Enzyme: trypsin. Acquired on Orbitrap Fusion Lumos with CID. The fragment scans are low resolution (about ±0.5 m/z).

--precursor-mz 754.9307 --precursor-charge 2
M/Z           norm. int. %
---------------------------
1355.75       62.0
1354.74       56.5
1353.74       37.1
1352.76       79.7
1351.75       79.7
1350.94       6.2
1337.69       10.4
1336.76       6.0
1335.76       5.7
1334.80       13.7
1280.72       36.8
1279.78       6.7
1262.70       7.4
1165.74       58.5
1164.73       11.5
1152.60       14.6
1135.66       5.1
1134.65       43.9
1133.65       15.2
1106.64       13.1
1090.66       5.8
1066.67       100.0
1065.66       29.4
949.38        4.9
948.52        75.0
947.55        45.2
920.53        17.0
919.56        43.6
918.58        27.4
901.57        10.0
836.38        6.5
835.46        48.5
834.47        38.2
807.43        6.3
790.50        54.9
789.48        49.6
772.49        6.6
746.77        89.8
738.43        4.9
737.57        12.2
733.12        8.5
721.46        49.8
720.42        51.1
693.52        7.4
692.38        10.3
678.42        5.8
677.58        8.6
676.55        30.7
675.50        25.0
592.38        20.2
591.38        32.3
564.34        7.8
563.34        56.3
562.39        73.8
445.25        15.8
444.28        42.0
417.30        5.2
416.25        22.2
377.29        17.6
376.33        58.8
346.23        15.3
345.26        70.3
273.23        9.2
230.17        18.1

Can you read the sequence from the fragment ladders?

The precursor has m/z 754.9307 and charge 2+, which gives a neutral mass of 1507.847 Da.

y ladder (C-terminus first), start = water + proton (19.018):
y1 376.33: +357.31 = K(+229.16)
y2 562.39: +186.06 = W
y3 675.50: +113.11 = L/I
y4 789.48: +113.98 = N
y5 918.58: +129.10 = E
y6 1065.66: +147.08 = F
y7 1164.73: +99.07 = V
Gap between the last y ion and the whole peptide (MH+): 344.12 = D with the terminal +229.16

b ions: N-terminus first, starting mass one proton (1.007):
b1 345.26: +344.25 = D with the terminal +229.16
b2 444.28: +99.02 = V
b3 591.38: +147.10 = F
b4 720.42: +129.04 = E
b5 834.47: +114.05 = N
b6 947.55: +113.08 = L/I
b7 1133.65: +186.10 = W
MH+ minus water minus the last b ion: 357.19 = K(+229.16)

The peptide [TMT6plex]-DVFENLWK[TMT6plex] is the match, with a theoretical mass of 1507.844 Da. The ladders do not distinguish L from I.

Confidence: 0.99
Peak identities:
ion	m/z
b1	345.26
y1	376.33
y1 isotope	377.29
a2	416.25
b2	444.28
b2 isotope	445.25
y2	562.39
b3	591.38
y3	675.50
a4	692.38
b4	720.42
precursor-NH3++	746.77
y4-NH3	772.49
y4	789.48
b5	834.47
y5-NH3	901.57
y5	918.58
b6	947.55
y6	1065.66
b7	1133.65
y7	1164.73